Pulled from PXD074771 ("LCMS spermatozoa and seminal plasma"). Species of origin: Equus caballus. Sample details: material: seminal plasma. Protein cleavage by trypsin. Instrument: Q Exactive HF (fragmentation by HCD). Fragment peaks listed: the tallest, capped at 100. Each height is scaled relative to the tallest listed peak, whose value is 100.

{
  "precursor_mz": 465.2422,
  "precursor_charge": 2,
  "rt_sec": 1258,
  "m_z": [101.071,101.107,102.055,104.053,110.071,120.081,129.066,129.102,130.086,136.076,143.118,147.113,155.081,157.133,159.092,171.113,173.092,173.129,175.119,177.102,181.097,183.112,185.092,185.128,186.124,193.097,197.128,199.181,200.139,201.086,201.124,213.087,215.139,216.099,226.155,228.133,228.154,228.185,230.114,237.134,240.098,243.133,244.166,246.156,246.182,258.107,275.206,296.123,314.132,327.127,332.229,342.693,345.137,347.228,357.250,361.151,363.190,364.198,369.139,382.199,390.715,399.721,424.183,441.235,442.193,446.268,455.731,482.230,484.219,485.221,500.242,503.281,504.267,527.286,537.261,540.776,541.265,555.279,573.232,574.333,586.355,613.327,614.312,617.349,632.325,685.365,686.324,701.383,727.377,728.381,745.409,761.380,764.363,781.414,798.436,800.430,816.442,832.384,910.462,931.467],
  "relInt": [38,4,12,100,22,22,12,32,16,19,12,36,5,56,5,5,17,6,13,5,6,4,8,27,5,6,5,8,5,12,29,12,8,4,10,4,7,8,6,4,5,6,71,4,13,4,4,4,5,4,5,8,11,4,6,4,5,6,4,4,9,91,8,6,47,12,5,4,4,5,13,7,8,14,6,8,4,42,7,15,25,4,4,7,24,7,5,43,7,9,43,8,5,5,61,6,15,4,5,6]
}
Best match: MPDTQIPK [firm, 99%]
Modifications: none
Theoretical neutral mass: 928.4688 Da
Matched intensity: 47%
Bonds covered: 6 of 7
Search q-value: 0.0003
Protein: ATP-dependent 6-phosphofructokinase (PFKP, A0A5F5PZA2)
Location: 462-469
Stretches of unproven order: T4-Q5
Assignments:
immonium Q: 101.07
immonium K: 101.11
immonium M: 104.05
y1-H2O: 129.10
y1-NH3: 130.09
y1: 147.11
y2-H2O: 226.16
y2: 244.17
int PDT-H2O: 296.12
int PDT: 314.13
y3: 357.25
y7-H2O^2: 390.72
y7^2: 399.72
int PDTQ: 442.19
int PDTQI: 555.28
b5: 573.23
y5: 586.36
b6: 686.32
y6: 701.38
y7-NH3: 781.41
y7: 798.44